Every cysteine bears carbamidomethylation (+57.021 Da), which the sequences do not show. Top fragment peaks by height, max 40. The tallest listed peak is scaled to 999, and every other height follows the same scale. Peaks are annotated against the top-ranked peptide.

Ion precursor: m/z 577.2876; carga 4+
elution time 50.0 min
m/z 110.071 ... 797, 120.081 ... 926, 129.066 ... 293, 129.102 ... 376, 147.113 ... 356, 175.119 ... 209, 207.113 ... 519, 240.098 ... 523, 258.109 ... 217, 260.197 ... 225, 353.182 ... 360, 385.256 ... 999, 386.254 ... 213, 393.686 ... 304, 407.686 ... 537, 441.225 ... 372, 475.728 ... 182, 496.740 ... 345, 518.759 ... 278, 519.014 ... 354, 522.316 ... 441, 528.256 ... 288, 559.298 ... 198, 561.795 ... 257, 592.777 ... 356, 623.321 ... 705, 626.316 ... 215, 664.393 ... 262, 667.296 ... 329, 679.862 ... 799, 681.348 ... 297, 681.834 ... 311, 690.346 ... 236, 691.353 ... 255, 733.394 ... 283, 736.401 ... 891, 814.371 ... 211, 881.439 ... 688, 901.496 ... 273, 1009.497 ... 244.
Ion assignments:
175.119 → y1 +R
385.256 → y3 +PL
522.316 → y4 +H
664.393 → y6 +AA
881.439 → y8 +GC
441.225 → y8++
1009.497 → y9 +Q
561.795 → y10++ +L
626.316 → y11++ +E
690.346 → y12++ +Q
691.353 → y18+++
518.759 → y18++++
667.296 → b6
814.371 → b7 +F
407.686 → b7++
528.256 → b9++ +LQ
592.777 → b10++ +E
496.740 → y9-NH3++
681.348 → y12-H2O++
681.834 → y12-NH3++
207.113 → a2
240.098 → QE-H2O internal
258.109 → QE internal
110.071 → immonium H
120.081 → immonium F
519.014 → y18++++ 13C
Peptide matches: {"SFHGTHFLQELQGCAAHPLR": "99%"}
Mods: only the fixed ones
Formula: C102H152N32O28S
Theoretical neutral mass: 2305.1175 Da
Backbone bonds with an ion: 12 of 19
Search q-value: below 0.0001
Protein's organism: Mus musculus
Measured neutral mass: 2305.121 Da

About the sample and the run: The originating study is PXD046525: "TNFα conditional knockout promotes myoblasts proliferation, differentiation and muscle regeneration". Species of origin: Mus musculus. Recorded for this sample: material: primary myoblasts; genotype: floxed control (Tnf flox); time: 2 days differentiation; extract: nuclear protein fraction. Proteins were digested with trypsin. For these measurements the instrument was Orbitrap Exploris 480 and fragmentation was done by HCD.